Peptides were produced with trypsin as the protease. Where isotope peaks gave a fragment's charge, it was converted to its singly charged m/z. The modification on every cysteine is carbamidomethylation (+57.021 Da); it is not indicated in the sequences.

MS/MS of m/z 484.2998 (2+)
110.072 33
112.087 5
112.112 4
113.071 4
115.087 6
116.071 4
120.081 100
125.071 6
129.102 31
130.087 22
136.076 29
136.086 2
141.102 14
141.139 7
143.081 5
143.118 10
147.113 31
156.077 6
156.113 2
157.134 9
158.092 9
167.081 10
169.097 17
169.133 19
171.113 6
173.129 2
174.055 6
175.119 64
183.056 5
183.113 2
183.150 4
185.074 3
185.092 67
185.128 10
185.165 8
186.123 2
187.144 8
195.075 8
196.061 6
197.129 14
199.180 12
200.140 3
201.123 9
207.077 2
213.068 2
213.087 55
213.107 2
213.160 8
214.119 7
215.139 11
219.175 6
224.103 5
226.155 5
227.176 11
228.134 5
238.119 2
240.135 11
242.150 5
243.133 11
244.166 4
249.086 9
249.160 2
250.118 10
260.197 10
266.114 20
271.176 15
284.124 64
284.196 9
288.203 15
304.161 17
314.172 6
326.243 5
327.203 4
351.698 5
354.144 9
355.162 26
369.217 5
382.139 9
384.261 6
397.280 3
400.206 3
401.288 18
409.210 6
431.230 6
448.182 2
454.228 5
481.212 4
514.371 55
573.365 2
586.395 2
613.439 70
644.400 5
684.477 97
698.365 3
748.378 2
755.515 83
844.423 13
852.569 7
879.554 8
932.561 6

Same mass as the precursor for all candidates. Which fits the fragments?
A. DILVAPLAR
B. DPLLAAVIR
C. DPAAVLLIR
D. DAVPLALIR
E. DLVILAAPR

The answer is DPAAVLLIR, option C.

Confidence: 99%
Ions assigned:
- 684.477: y6
- 755.515: y7
- 613.439: y5
- 185.092: a2
- 175.119: y1
- 284.124: b3
- 213.087: b2
- 514.371: y4
- 355.162: b4
- 266.114: b3-H2O
- 401.288: y3
- 169.097: internal PA
- 288.203: y2
- 271.176: y2-NH3
- 141.102: internal PA-CO
- 199.180: internal LL-CO
- 240.135: internal PAA
- 227.176: internal LL
- 143.118: internal AV-CO
- 158.092: y1-NH3
- 284.196: internal AVL
- 185.165: internal VL-CO
- 213.160: internal VL
- 195.075: b2-H2O
- 852.569: y8
- 384.261: y3-NH3
- 171.113: internal AV
- 115.087: internal AA-CO
- 143.081: internal AA
- 454.228: b5
- 242.150: internal AAV
- 112.087: imm R-NH3
- 326.243: internal VLL
- 397.280: internal AVLL